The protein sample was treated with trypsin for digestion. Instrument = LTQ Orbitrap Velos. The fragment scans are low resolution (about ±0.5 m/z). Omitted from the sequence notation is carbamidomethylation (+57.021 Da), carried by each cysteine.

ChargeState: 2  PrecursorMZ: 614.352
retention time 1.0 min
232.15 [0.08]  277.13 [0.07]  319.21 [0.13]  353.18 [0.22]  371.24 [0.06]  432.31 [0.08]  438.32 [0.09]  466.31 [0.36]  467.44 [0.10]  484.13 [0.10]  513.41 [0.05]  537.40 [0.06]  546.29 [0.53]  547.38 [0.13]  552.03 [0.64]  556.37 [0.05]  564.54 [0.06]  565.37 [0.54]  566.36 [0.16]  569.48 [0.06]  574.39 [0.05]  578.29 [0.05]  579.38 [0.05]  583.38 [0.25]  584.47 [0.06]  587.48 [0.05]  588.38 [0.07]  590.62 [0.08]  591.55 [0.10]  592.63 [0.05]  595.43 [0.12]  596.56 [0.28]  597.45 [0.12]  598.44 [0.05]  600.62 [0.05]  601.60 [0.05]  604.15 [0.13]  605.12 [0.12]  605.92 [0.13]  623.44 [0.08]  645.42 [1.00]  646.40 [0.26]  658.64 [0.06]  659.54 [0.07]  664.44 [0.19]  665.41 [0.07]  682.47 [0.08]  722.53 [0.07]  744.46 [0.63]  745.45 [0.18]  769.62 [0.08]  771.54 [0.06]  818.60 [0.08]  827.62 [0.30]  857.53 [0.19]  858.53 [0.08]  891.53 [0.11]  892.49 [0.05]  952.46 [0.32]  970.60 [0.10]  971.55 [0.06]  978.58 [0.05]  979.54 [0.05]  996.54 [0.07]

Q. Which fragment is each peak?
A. 645.42: y(6), 744.46: y(7), 565.37: b(5)-H2O, 546.29: y(5), 466.31: b(4)-H2O, 646.40: y(6) iso1, 583.38: b(5), 353.18: b(3)-H2O, 664.44: b(6)-H2O, 857.53: y(8), 745.45: y(7) iso1, 319.21: y(3), 547.38: y(5) iso1, 891.53: b(8)-H2O, 467.44: b(4)-H2O iso1, 970.60: y(9), 232.15: y(2), 858.53: y(8) iso1, 432.31: y(4), 682.47: b(6), 996.54: b(9), 584.47: b(5) iso1, 971.55: y(9) iso1, 371.24: b(3), 978.58: b(9)-H2O

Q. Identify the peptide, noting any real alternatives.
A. EQLLVVNLSGR
Certainty: 0.99

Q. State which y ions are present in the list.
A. y2, y3, y4, y5, y6, y7, y8 and y9.

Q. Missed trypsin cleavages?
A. None were missed.